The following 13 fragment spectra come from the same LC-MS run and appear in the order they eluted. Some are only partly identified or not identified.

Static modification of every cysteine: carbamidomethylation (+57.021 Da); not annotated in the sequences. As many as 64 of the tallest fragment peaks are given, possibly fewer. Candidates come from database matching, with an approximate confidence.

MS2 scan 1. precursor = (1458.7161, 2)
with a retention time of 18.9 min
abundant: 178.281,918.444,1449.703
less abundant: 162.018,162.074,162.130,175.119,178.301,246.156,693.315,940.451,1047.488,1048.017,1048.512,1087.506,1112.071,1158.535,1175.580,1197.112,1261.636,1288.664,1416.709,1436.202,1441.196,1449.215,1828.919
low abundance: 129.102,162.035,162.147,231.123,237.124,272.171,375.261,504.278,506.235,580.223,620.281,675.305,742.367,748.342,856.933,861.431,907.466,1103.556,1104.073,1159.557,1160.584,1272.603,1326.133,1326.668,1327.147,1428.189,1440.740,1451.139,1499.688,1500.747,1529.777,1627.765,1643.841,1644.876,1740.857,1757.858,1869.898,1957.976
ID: TYEEGLKHEANNLQLKEGLQNMEAR with an M+1 precursor
Assignment confidence: confident, 99%
Matched intensity: 63% | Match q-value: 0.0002 | Precursor neutral mass: 2915.418 Da (M+1 peak)
Assigned peaks: p-NH3++ (1449.703), y8 (918.444), p-H2O++ (1449.215), y18++ 13C (1048.512), b8-H2O (940.451), y9 (1047.488), y2 (246.156), y10 (1175.580), y19++ (1112.071), y21++ (1197.112), y12 (1416.709), b9 (1087.506), y11 (1288.664), y18++ (1048.017), y1 (175.119), y22++ (1261.636), y16 (1828.919), b6 (693.315), b10 (1158.535), y6 (748.342), b15 (1740.857), y17 (1957.976), y14 (1643.841), y5 (620.281), b6-H2O (675.305), y19-NH3++ (1103.556), a2 (237.124), b14 (1627.765), b23-NH3++ (1327.147), b13 (1499.688), b5 (580.223), y7 (861.431), b11 (1272.603), y4 (506.235)

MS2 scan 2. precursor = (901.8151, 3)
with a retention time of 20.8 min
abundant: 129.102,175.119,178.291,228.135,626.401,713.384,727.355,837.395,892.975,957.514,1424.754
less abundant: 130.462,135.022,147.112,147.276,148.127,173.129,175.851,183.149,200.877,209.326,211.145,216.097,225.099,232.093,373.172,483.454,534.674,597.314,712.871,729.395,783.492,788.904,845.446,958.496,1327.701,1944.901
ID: VQFSQHPAAAKLPLEQSEDPAGLIR with an M+1 precursor
Assignment confidence: fairly confident, 90%
Matched intensity: 32% | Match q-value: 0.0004 | Precursor neutral mass: 2702.423 Da (M+1 peak)
Assigned peaks: y6 (626.401), y13 (1424.754), b2 (228.135), y1 (175.119), b6 (727.355), y9 (957.514), y13++ (712.871), y12 (1327.701)

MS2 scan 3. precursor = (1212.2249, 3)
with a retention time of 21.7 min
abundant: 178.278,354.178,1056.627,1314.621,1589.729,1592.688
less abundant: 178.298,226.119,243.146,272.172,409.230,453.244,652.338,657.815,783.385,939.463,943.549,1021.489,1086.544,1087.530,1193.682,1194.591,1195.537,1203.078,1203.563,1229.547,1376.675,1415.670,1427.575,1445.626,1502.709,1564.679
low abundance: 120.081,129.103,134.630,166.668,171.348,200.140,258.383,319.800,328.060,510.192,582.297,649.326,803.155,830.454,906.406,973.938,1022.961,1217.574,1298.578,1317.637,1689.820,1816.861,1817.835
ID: VSNTLHMSTEESEFPQQVSSTPMFSENTVHPR with an M+1 precursor
Assignment confidence: fairly confident, 90%
Matched intensity: 60% | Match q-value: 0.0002 | Precursor neutral mass: 3633.653 Da (M+1 peak)
Assigned peaks: y11 (1314.621), b14 (1592.688), y14 (1589.729), internal PQQ (354.178), internal PQ (226.119), y2 (272.172), b13 (1445.626), y12 (1415.670), y3 (409.230), y8 (939.463), b6 (652.338), y21++ (1203.078), y13 (1502.709), y11++ (657.815), b7 (783.385), y18++ (1021.489), y9 (1086.544), internal PQQV (453.244), b11 (1229.547), b18++ (1022.961), b12-H2O (1298.578), y10 (1217.574), y16 (1816.861), imm. F (120.081)

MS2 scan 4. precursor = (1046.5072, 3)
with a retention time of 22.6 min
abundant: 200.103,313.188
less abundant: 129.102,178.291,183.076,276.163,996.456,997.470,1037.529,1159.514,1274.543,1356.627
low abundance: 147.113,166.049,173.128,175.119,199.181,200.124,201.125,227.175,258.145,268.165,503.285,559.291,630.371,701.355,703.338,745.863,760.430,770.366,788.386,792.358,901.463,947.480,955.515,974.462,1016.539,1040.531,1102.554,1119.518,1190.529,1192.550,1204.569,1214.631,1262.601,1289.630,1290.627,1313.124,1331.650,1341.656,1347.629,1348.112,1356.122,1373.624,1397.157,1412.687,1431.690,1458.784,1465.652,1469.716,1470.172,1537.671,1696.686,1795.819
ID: AQIISTDENKIKVCYVDYGFCENIEK with an M+1 precursor
Assignment confidence: fairly confident, 90%
Matched intensity: 57% | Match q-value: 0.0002 | Precursor neutral mass: 3136.500 Da (M+1 peak)
Assigned peaks: b2 (200.103), b3 (313.188), b2-NH3 (183.076), y9 (1159.514), y22++ 13C (1356.627), y10 (1274.543), y1-H2O (129.102), y8 (996.456), y22++ (1356.122), y4 (503.285), y13 (1696.686), y23++ (1412.687), y6 (792.358), y2-H2O (258.145), internal IS-CO (173.128), internal II (227.175), y11 (1373.624), internal II-CO (199.181), y1 (147.113), y19++ (1204.569), internal IS (201.125), y22-NH3++ (1347.629)

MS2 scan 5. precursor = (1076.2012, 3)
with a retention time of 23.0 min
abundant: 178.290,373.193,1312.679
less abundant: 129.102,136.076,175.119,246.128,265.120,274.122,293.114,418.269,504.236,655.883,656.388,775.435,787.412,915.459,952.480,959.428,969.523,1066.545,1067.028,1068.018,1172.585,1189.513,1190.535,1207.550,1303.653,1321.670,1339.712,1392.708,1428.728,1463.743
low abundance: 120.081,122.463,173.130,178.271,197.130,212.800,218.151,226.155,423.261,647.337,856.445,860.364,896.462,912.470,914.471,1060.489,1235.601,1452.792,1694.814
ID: YETSAGNHVTFPKESLAAGDFNLGSNVSLAK with an M+2 precursor
Assignment confidence: fairly confident, 90%
Matched intensity: 35% | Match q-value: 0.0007 | Precursor neutral mass: 3225.582 Da (M+2 peak)
Assigned peaks: y14 (1392.708), b11 (1207.550), y13 (1321.670), b18++ (952.480), imm. Y (136.076), a2 (265.120), y1-H2O (129.102), b2 (293.114), y8 (775.435), b11-NH3 (1190.535), y15 (1463.743), b11-H2O (1189.513), y4 (418.269), y13-H2O (1303.653), b9 (959.428), b10 (1060.489), b8 (860.364), y2 (218.151), imm. F (120.081)

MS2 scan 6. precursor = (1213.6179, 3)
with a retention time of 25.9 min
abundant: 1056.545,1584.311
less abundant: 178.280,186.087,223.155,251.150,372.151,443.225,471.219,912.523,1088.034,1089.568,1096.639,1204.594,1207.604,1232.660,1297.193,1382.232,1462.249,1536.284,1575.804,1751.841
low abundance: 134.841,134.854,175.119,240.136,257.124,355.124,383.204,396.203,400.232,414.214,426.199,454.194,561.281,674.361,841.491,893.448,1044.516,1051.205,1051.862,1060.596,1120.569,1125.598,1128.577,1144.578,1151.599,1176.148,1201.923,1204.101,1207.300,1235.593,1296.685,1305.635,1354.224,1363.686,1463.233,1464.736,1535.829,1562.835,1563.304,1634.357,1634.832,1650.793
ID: GQADVPFCGNKNTETSRPSPEAVVALASLQLPAGR with an M+1 precursor
Assignment confidence: fairly confident, 90%
Matched intensity: 42% | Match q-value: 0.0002 | Precursor neutral mass: 3637.832 Da (M+1 peak)
Assigned peaks: y30++ (1584.311), b4 (372.151), b2 (186.087), b5 (471.219), y24++ (1232.660), y27++ (1382.232), y28++ (1462.249), y30-NH3++ (1575.804), a5 (443.225), y9 (912.523), p-NH3+++ (1207.604), y11 (1096.639), b3 (257.124), y1 (175.119), y8 (841.491), y4 (400.232), b4-NH3 (355.124), y21++ (1060.596), b5-NH3 (454.194), y4-NH3 (383.204)

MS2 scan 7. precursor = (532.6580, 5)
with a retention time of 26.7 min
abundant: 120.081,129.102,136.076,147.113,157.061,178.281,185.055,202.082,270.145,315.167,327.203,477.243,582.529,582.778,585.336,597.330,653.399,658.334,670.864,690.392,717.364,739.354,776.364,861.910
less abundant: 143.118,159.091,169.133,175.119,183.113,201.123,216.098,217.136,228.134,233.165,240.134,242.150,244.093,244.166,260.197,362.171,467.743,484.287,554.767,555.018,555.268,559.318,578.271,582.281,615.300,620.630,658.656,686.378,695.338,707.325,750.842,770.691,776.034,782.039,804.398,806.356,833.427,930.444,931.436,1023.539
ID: SNLQDQLHDYEERINSMTSHLK with an M+1 precursor
Assignment confidence: confident, 99%
Matched intensity: 32% | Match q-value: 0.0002 | Precursor neutral mass: 2658.254 Da (M+1 peak)
Assigned peaks: b2 (202.082), y18+++ (739.354), y5 (585.336), y1-H2O (129.102), b3 (315.167), b2-NH3 (185.055), y14++ (861.910), imm. Y (136.076), y1 (147.113), y19+++ (782.039), y15+++ (620.630), y13++ (804.398), y4 (484.287), b13-NH3++ (806.356), y2 (260.197), y15++ (930.444)

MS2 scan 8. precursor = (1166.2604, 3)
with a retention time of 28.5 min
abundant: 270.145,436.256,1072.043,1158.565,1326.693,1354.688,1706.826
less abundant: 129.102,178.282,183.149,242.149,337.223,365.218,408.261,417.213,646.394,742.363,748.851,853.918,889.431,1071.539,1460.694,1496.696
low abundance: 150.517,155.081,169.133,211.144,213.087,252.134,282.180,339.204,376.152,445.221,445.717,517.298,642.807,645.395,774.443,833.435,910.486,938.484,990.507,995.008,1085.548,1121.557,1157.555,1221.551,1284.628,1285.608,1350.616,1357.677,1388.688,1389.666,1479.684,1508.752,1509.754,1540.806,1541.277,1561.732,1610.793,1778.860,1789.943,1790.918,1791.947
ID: unknown
Precursor neutral mass: 3495.759 Da

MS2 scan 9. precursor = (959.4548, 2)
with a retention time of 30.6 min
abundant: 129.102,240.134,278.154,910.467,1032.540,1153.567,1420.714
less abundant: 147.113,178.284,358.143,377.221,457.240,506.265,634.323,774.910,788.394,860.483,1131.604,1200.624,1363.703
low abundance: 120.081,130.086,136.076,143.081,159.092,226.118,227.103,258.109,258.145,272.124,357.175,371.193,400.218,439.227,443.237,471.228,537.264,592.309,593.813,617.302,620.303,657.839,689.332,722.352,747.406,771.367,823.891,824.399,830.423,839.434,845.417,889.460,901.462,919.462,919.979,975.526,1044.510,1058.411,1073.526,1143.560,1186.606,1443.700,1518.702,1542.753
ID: AAEKGYS[Phospho]VGDLLQEVMK
Assignment confidence: confident, 99%
Matched intensity: 78% | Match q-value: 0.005 | Precursor neutral mass: 1916.895 Da
Assigned peaks: p-H3PO4++ (910.467), y1-H2O (129.102), y13-H3PO4 (1420.714), internal EK-H2O (240.134), y2 (278.154), y9 (1032.540), y14-H3PO4++ (774.910), y11-H3PO4 (1200.624), y1 (147.113), y7 (860.483), y4 (506.265), b8-H3PO4 (788.394), y10 (1131.604), y3 (377.221), b5 (457.240), y5 (634.323), y12-H3PO4 (1363.703), b12-H3PO4 (1186.606), b6 (620.303), b11-H3PO4 (1073.526), b2 (143.081), y5-NH3 (617.302), b3 (272.124), b4 (400.218), b14-H3PO4++ (722.352), internal EK (258.145), internal QE (258.109), y15-H3PO4++ (839.434), y14++ 13C (824.399), y13 (1518.702), y6 (747.406), a6 (592.309), y1-NH3 (130.086), b5-H2O (439.227), internal QEV (357.175), b14-H3PO4 (1443.700), imm. Y (136.076), b12-H3PO4++ (593.813), internal LQE (371.193), b10 (1058.411), y14++ (823.891), b11-H3PO4++ (537.264), y8 (975.526), b9-H3PO4 (845.417), b13-H3PO4++ (657.839)

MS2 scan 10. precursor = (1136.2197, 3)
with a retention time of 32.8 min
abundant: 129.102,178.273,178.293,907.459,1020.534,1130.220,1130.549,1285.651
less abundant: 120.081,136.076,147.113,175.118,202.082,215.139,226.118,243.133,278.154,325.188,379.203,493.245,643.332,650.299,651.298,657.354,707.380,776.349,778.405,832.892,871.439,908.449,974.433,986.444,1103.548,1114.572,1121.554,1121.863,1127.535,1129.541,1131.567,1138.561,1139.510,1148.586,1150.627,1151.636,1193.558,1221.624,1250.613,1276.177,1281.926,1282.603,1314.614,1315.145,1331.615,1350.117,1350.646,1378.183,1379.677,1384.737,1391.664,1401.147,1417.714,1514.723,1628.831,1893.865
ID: SNVELCRDQTQYGLIDEVHQLEATINTMK with an M+1 precursor
Assignment confidence: confident, 99%
Matched intensity: 55% | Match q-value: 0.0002 | Precursor neutral mass: 3405.637 Da (M+1 peak)
Assigned peaks: p-NH3+++ 13C (1130.549), y1-H2O (129.102), y9 (1020.534), p-NH3+++ (1130.220), y11 (1285.651), y8 (907.459), b22++ (1314.614), b19++ (1129.541), y10 (1148.586), y11++ (643.332), b13++ (776.349), b24-H2O++ (1391.664), b2 (202.082), b20++ (1193.558), imm. Y (136.076), y12 (1384.737), y1 (147.113), y6 (707.380), y2 (278.154), y4 (493.245), b8 (974.433), y7 (778.405), b11 (1331.615), y10-NH3 (1131.567), b14++ (832.892), y3 (379.203), y15++ (871.439), internal EL (243.133), b23++ (1350.117), internal TI (215.139)

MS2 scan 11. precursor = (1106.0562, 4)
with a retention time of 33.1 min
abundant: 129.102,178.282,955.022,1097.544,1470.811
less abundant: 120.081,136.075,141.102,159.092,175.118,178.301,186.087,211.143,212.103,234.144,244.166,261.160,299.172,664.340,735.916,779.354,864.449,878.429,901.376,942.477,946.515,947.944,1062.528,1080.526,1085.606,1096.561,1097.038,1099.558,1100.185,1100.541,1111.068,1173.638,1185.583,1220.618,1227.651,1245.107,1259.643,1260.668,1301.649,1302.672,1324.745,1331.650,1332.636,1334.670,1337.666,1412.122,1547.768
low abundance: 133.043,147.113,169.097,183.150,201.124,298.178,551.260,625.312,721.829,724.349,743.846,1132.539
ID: APMSMNYDSYIWDLENPNRPEIALKPLSPLVTLEYNPK with an M+2 precursor
Assignment confidence: doubtful, 35%
Could also be: APMSMN[Deamidated]YDSYIWDLENPNRPEIALKPLSPLVTLEYNPK with an M+1 precursor [doubtful, 10%]; APMSMNYDSYIWDLEN[Deamidated]PNRPEIALKPLSPLVTLEYNPK with an M+1 precursor [doubtful, 5%]; APMSMNYDSYIWDLENPN[Deamidated]RPEIALKPLSPLVTLEYNPK with an M+1 precursor [doubtful, 5%]; anything else [tentative, 45%]
Deamidation and a 13C precursor both add about 1 Da.
Precursor neutral mass: 4420.196 Da (M+2 peak)
Assigned peaks (top candidate): y1-H2O (129.102), y13 (1470.811), imm. Y (136.075), y10 (1173.638), y2 (244.166), y7 (864.449), y11 (1260.668), a2 (141.102), y13++ (735.916), imm. W (159.092), b2 (169.097), y1 (147.113)

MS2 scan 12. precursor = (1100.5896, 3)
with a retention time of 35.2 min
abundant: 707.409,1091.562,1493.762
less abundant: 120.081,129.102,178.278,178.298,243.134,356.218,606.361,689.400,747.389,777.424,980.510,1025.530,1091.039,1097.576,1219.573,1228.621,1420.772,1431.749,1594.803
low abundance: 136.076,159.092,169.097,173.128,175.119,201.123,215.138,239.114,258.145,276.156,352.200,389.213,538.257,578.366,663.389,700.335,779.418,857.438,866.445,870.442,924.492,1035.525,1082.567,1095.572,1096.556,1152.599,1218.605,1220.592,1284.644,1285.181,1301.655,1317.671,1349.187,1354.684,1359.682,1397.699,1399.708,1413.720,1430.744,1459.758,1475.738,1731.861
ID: ALVVAKDPDGRLIIELYDDSVQINASINEK with an M+1 precursor
Assignment confidence: tentative, 50%
Could also be: anything else [tentative, 50%]
Precursor neutral mass: 3298.747 Da (M+1 peak)
Assigned peaks: y1-H2O (129.102), y10-H2O (1097.576), y2 (276.156), imm. Y (136.076), y2-H2O (258.145), y12 (1317.671), y23++ (1301.655)

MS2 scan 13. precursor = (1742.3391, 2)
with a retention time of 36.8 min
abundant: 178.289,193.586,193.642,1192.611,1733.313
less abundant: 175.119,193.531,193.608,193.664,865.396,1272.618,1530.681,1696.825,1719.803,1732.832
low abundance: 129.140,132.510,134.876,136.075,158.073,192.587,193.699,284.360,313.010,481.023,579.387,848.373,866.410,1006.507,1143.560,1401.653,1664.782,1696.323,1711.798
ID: CTVFALASRHEEEWFNVVDLLTPFQSACR with an M+1 precursor
Assignment confidence: fairly confident, 90%
Matched intensity: 44% | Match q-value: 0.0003 | Precursor neutral mass: 3482.664 Da (M+1 peak)
Assigned peaks: y10 (1192.611), p-NH3++ (1733.313), y7 (865.396), p-H2O++ (1732.832), y1 (175.119), b11 (1272.618), b13 (1530.681), b12 (1401.653), b9 (1006.507), b10 (1143.560), y7-NH3 (848.373)

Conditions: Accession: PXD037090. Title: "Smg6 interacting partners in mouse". Organism: Mus musculus. Recorded for this sample: material: chromatoid body from testis; genotype: control (Smg6 floxed, Ngn3-Cre negative); extract: DDX4 immunoprecipitation (chromatoid body isolation). Proteolysis was carried out with trypsin. MS2 spectra: HCD, acquired on LTQ Orbitrap Elite.